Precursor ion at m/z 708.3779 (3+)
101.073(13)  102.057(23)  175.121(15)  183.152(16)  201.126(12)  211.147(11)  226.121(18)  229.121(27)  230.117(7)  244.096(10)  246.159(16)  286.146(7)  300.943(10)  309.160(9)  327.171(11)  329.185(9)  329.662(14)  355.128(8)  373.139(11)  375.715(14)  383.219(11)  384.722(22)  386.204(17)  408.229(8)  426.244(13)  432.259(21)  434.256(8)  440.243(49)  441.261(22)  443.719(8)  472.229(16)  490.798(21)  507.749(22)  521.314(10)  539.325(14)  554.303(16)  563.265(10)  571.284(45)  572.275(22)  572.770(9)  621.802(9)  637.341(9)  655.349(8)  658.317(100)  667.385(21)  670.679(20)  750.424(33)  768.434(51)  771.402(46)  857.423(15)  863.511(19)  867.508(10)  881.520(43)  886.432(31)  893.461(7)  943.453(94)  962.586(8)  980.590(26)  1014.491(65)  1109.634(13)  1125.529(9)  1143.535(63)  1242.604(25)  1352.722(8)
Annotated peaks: 175.12: y1, 246.16: y2, 383.22: y3, 440.24: y4, 571.28: y5, 286.15: y5++, 658.32: y6, 329.66: y6++, 771.40: y7, 386.20: y7++, 886.43: y8, 443.72: y8++, 943.45: y9, 472.23: y9++, 1014.49: y10, 507.75: y10++, 1143.54: y11, 572.28: y11++, 1242.60: y12, 621.80: y12++, 211.15: b2, 539.33: b5, 667.39: b6, 768.43: b7, 881.52: b8, 980.59: b9, 1109.63: b10, 1352.72: b13, 1125.53: y11-H2O, 563.27: y11-H2O++, 521.31: b5-H2O, 750.42: b7-H2O, 863.51: b8-H2O, 962.59: b9-H2O, 183.15: a2, 201.13: internal TV, 229.12: internal VE, 230.12: internal QT, 244.10: internal AGD, 329.19: internal QTV, 373.14: internal EAGD, 101.07: immonium Q, 102.06: immonium E
Proposed peptide: PLQTVQTLVEAGDLSMGHAR - 0.40; or LPQTVQTLVEAGDLSMGHAR - 0.35; or another sequence or form - 0.25
Two adjacent residues could be the other way round.
Observed mass: 2122.112 Da

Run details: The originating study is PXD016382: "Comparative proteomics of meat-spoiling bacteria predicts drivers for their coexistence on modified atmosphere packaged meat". Sample conditions: material: bacterial cells; medium: meat simulation medium; time: exponential growth phase. Protein digestion was performed with trypsin. Mass spectrometer: Q Exactive HF-X. Fragmentation method: HCD.